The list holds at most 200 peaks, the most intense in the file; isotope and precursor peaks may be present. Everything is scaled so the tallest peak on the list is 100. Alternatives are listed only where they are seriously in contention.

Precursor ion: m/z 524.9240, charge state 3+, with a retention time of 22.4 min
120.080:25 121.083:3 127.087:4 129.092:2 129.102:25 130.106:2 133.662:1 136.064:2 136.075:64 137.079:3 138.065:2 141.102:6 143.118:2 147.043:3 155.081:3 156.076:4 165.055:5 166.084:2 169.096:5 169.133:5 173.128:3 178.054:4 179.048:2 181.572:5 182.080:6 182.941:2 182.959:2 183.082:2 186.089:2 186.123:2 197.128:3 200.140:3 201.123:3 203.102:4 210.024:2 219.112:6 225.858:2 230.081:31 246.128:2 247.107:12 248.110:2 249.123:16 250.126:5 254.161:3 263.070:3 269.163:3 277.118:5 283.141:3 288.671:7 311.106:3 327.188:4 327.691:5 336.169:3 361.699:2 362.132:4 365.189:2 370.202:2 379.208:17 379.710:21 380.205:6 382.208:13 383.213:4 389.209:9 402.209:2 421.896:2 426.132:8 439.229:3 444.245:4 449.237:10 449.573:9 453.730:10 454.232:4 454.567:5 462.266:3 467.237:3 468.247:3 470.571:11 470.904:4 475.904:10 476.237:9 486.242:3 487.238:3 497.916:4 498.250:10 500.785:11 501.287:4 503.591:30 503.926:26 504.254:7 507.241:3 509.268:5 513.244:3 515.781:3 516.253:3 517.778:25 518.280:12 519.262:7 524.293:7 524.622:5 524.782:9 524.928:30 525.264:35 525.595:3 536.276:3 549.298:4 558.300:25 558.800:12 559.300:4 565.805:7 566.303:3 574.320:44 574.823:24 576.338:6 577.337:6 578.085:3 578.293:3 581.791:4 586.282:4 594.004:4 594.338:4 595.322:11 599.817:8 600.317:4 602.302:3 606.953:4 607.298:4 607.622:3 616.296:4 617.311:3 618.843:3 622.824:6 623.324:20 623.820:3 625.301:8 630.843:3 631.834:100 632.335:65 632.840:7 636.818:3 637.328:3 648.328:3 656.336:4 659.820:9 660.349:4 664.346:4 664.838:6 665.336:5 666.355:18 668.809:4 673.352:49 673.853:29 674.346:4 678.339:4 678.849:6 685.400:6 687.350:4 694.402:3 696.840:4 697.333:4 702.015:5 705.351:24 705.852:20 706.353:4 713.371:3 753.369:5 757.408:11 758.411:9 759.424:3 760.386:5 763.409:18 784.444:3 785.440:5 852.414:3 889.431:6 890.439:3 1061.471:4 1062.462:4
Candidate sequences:
1. YM(ox)DLKENQRGRF - almost certain
Modifications: oxidation on M2
Formula: C67H105N21O21S
Theoretical neutral mass: 1571.7515 Da
Bonds covered: 8 of 11
Protein: Transcriptional activator protein Pur-alpha (PURA, Q00577)
Protein's organism: Homo sapiens
Annotated peaks: y1 = 166.08 | y3 = 379.21 | y6++ = 389.21 | y7++ = 453.73 | y8++ = 517.78 | y9++ = 574.32 | y9+++ = 383.21 | y10++ = 631.83 | y11++ = 705.35 | y11+++ = 470.57 | b2 = 311.11 | b3 = 426.13 | y6-NH3 = 760.39 | y7-NH3 = 889.43 | y8-NH3++ = 509.27 | y9-NH3++ = 565.81 | y10-H2O++ = 622.82 | y10-NH3++ = 623.32 | y11-CH4SO++ = 673.35 | y11-NH3++ = 696.84 | b2-CH4SO = 247.11 | b3-CH4SO = 362.13 | parent-CH4SO+++ = 503.59 | parent+++ = 524.93 | immonium F = 120.08 | immonium Y = 136.08 | immonium F M+1 = 121.08 | immonium Y M+1 = 137.08 | b2-CH4SO M+1 = 248.11 | y7++ M+1 = 454.23 | y11+++ M+1 = 470.90 | parent-CH4SO+++ M+1 = 503.93 | y8++ M+1 = 518.28 | parent+++ M+1 = 525.26 | parent+++ M+2 = 525.60 | y9-NH3++ M+1 = 566.30 | y9++ M+1 = 574.82 | y10++ M+1 = 632.34 | y10++ M+2 = 632.84 | y11-CH4SO++ M+1 = 673.85 | y11++ M+1 = 705.85 | y11++ M+2 = 706.35 | y7-NH3 M+1 = 890.44

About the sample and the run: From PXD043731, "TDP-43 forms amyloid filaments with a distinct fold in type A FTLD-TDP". Organism of origin: Homo sapiens. The peptides come from proteins digested with chymotrypsin. Setup: Orbitrap Eclipse, HCD.